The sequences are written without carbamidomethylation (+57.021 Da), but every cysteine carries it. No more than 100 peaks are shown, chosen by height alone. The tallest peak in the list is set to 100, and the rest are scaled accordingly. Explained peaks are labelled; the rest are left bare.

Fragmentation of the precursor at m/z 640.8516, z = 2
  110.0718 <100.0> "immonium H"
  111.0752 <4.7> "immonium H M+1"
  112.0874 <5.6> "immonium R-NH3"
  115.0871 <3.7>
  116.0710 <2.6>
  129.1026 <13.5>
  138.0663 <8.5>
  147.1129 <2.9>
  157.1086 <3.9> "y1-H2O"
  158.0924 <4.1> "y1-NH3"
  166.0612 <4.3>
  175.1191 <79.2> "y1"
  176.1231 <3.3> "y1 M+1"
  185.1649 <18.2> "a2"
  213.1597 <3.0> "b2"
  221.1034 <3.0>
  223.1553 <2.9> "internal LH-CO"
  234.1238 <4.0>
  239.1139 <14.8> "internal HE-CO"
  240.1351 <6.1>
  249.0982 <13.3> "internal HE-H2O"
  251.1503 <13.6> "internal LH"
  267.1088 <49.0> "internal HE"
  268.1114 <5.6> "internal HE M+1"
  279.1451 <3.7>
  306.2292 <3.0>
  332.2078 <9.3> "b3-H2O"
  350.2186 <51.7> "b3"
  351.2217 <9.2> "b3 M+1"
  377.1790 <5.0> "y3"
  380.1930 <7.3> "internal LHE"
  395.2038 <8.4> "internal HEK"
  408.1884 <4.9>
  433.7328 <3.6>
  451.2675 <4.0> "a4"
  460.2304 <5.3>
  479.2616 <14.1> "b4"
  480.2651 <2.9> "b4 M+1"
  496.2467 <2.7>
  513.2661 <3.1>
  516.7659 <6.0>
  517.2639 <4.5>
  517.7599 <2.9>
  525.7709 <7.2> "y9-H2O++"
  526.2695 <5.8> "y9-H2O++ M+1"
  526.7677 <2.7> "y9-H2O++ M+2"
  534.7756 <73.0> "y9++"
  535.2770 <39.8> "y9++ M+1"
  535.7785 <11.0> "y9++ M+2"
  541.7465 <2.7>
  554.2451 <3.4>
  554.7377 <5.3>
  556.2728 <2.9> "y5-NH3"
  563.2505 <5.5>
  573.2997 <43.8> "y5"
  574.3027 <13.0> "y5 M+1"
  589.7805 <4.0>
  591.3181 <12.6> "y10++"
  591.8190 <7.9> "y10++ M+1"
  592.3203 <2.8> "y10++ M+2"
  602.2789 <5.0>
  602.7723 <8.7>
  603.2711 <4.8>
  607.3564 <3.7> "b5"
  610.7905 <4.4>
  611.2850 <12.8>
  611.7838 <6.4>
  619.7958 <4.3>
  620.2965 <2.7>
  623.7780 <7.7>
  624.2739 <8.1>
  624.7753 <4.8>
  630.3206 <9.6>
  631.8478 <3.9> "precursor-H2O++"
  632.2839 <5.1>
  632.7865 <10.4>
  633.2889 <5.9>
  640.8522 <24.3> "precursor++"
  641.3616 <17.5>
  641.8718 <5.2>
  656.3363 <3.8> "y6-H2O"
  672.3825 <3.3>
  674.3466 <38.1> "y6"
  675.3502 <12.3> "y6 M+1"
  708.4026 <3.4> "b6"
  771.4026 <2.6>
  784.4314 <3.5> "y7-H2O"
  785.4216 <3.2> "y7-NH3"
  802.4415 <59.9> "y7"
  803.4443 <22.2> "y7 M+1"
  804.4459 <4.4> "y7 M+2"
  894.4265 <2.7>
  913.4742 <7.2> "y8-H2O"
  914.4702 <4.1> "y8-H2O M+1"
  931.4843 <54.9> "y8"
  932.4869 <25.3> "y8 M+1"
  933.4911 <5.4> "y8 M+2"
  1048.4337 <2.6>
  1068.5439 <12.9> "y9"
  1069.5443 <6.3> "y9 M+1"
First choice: VLHEKTPVSDR, 99%
Mods: none; Precursor error: +0.2 ppm; Share of listed intensity explained: 80%; Bonds covered: 8 of 10; Protein's organism: Homo sapiens; Precursor neutral mass: 1279.689 Da; Order not shown by the fragments: P7-V8, S9-D10

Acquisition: The sample comes from Homo sapiens. The fragmentation method was HCD.